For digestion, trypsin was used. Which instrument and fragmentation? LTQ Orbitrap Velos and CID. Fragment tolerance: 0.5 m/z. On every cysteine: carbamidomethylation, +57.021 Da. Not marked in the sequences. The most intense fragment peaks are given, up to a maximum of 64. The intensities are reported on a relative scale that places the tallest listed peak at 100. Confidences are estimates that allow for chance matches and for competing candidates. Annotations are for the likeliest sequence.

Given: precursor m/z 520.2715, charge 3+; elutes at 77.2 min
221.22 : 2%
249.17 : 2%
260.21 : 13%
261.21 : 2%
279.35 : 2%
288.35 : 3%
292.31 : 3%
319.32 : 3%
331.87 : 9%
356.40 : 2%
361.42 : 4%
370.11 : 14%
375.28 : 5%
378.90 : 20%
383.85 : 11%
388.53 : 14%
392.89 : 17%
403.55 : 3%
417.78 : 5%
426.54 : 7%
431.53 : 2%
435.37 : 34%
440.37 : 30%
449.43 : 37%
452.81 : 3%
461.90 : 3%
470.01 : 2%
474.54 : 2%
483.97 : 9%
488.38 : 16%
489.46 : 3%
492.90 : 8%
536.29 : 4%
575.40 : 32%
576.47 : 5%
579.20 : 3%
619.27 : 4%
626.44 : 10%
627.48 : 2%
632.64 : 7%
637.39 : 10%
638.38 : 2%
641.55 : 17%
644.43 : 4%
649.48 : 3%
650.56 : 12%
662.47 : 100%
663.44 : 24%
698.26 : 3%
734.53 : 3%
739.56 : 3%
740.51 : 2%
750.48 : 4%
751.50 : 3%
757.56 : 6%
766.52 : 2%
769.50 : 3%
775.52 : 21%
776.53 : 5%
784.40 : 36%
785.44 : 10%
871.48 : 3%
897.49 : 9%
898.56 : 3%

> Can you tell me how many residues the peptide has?
A total of 13 residues.

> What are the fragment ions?
260.21 (y2); 375.28 (y3); 488.38 (y4); 575.40 (y5); 662.47 (y6); 331.87 (y6^2); 775.52 (y7); 388.53 (y7^2); 461.90 (y8^2); 292.31 (b2); 637.39 (b5); 784.40 (b6); 392.89 (b6^2); 897.49 (b7); 449.43 (b7^2); 492.90 (b8^2); 650.56 (b11^2); 644.43 (y6-H2O); 383.85 (b6-H2O^2); 440.37 (b7-H2O^2); 483.97 (b8-H2O^2); 641.55 (b11-H2O^2); 489.46 (y4+i); 576.47 (y5+i); 638.38 (b5+i); 663.44 (y6+i); 776.53 (y7+i); 785.44 (b6+i); 898.56 (b7+i)

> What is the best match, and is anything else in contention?
YKDETFLSSIDLK
Assignment confidence: 0.99
Other possibilities: none

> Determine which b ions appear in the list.
b2, b5, b6, b7, b8 and b11.

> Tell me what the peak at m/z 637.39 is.
At m/z 637.39 the ion is b5, which denotes the first 5 residues (YKDET), charge 1+.

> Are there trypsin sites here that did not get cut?
It contains 1, located after K2.